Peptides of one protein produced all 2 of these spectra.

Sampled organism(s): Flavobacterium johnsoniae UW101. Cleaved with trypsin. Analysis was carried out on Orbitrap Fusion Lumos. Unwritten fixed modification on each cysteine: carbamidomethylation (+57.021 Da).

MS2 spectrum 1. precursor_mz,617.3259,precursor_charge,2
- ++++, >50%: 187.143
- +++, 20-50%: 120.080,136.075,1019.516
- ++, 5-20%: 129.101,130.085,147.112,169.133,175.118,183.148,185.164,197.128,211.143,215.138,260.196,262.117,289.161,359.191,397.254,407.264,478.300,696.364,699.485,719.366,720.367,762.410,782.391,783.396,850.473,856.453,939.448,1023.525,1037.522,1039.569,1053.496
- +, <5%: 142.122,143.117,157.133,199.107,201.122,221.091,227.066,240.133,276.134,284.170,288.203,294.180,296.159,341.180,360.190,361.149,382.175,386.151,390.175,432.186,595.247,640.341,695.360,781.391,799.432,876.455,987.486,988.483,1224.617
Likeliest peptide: TIYGGTYAFLK, probability 99%
Matched peaks: 120.080 = imm(F), 129.101 = y(1)-H2O, 130.085 = y(1)-NH3, 136.075 = imm(Y), 147.112 = y(1), 187.143 = a(2), 197.128 = b(2)-H2O, 215.138 = b(2), 221.091 = internal YG, 260.196 = y(2), 360.190 = b(3)-H2O, 382.175 = internal YAF, 407.264 = y(3), 478.300 = y(4), 799.432 = y(7), 856.453 = y(8), 1019.516 = y(9)

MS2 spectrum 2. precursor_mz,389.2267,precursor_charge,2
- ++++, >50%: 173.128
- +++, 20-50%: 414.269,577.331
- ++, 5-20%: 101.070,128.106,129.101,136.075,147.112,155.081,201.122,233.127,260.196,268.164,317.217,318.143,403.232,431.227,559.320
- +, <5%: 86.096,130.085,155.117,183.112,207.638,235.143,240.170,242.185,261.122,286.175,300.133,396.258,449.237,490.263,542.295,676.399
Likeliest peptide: TVYPGLK, probability 99%
Matched peaks: 86.096 = imm(L/I), 129.101 = y(1)-H2O, 130.085 = y(1)-NH3, 136.075 = imm(Y), 147.112 = y(1), 155.081 = internal PG, 173.128 = a(2), 183.112 = b(2)-H2O, 201.122 = b(2), 207.638 = y(4)²⁺, 233.127 = internal YP-CO, 242.185 = y(2)-H2O, 260.196 = y(2), 261.122 = internal YP, 268.164 = internal PGL, 317.217 = y(3), 318.143 = internal YPG, 396.258 = y(4)-H2O, 414.269 = y(4), 431.227 = internal YPGL, 577.331 = y(5), 676.399 = y(6)

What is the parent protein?
Cystathionine gamma-synthase (Fjoh_2131, A5FI08).

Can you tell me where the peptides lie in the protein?
TIYGGTYAFLK (107-117), TVYPGLK (283-289).

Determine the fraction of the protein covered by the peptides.
4%, that is 18 of 414 residues.